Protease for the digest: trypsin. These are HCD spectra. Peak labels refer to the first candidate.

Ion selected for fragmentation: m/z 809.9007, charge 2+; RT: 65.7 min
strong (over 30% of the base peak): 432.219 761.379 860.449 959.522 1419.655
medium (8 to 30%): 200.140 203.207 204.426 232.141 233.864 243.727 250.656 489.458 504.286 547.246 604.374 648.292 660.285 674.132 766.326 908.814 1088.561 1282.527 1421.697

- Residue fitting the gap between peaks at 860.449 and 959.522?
  Observed 99.073, residue mass 99.068, matched to valine (V).

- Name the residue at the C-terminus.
  R, arginine.

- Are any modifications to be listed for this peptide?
  No, none.

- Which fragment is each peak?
  m/z 232.14: y(2) +GR
m/z 432.22: y(4) +AE
m/z 547.25: y(5) +D
m/z 648.29: y(6) +T
m/z 761.38: y(7) +L
m/z 860.45: y(8) +V
m/z 959.52: y(9) +V
m/z 1088.56: y(10) +E
m/z 1419.66: y(13) +SDE
m/z 200.14: b(2) +AK
m/z 660.29: b(6)

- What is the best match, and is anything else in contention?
  AKSDEEVVLTDAEGR
Chance of being right: 99%

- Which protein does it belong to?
  Uncharacterized protein (B9G79_08680, A0A1Z3N870, Bdellovibrio bacteriovorus), residues 169 to 183.